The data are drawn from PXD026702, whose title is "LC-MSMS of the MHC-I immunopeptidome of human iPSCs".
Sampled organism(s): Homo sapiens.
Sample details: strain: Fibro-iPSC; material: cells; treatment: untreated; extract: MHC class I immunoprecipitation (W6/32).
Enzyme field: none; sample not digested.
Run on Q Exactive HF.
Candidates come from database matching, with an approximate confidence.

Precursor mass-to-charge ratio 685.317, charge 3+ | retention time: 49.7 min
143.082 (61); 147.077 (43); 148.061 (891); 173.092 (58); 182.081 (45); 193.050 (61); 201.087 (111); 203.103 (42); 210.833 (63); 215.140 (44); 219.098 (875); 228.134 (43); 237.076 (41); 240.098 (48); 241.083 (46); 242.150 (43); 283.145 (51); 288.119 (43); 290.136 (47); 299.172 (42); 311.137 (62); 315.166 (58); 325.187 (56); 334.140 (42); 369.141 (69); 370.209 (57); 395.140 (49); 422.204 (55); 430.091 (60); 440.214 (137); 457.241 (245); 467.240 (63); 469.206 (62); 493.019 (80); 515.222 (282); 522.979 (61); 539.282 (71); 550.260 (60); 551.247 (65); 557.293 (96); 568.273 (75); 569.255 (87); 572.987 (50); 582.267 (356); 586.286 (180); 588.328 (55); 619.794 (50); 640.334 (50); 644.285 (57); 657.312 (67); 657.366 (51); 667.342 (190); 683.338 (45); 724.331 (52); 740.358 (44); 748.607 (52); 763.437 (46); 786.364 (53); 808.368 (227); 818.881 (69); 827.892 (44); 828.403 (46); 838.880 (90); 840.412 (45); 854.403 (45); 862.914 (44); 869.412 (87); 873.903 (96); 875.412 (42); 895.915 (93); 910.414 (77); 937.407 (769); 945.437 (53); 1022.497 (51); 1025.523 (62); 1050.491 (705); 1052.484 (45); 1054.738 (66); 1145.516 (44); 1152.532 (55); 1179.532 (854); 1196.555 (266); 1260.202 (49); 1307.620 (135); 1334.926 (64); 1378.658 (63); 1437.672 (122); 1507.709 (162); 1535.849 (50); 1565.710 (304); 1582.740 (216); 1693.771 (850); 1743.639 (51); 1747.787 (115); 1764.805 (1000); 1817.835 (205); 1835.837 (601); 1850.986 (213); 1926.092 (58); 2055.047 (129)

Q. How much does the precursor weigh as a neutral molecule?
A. Using (m/z − 1.00728) × 3, the mass is 2052.929 Da.

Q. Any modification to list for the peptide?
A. Nope.

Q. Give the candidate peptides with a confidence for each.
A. FYRDPEEIEKEEQAAAE
Match probability: 99%

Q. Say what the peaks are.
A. y1 148.061 | y2 219.098 | y3 290.136 | y8 875.412 | b2 311.137 | b3 467.240 | b4 582.267 | b6 808.368 | b7 937.407 | b7^2 469.206 | b8 1050.491 | b9 1179.532 | b10 1307.620 | b12 1565.710 | b13 1693.771 | b14 1764.805 | b15 1835.837 | y2-H2O 201.087 | b13-NH3^2 838.880 | b14-NH3 1747.787 | b14-H2O^2 873.903 | b15-H2O 1817.835 | b16-NH3^2 945.437 | a2 283.145 | a8 1022.497 | int AA 143.082

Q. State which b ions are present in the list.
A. b2, b3, b4, b6, b7, b8, b9, b10, b12, b13, b14 and b15.